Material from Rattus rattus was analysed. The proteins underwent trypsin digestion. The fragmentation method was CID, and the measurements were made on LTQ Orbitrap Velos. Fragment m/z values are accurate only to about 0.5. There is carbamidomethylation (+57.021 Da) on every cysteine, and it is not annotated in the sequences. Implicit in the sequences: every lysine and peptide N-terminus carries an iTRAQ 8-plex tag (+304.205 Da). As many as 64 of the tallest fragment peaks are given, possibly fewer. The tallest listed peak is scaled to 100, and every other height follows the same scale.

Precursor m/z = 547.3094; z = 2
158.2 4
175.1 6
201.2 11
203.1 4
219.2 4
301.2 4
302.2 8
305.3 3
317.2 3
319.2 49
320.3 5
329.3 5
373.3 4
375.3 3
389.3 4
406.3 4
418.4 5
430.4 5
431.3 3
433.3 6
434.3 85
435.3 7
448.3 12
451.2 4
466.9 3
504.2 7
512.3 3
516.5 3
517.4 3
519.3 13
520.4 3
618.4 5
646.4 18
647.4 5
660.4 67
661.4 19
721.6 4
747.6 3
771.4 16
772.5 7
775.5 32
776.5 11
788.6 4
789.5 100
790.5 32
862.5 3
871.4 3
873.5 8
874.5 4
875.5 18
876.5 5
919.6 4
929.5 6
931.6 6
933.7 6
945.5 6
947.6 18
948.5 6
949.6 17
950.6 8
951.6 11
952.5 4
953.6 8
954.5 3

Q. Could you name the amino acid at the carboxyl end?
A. Arginine (R).

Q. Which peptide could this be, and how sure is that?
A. {"EIVESGR": "fairly confident"}

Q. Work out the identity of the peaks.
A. 175.1: y1 | 319.2: y3 | 448.3: y4 | 660.4: y6 | 434.3: b1 | 646.4: b3 | 775.5: b4 | 862.5: b5 | 919.6: b6 | 158.2: y1-NH3 | 301.2: y3-H2O | 302.2: y3-NH3 | 406.3: a1 | 519.3: a2 | 618.4: a3 | 435.3: b1+i | 647.4: b3+i | 661.4: y6+i | 776.5: b4+i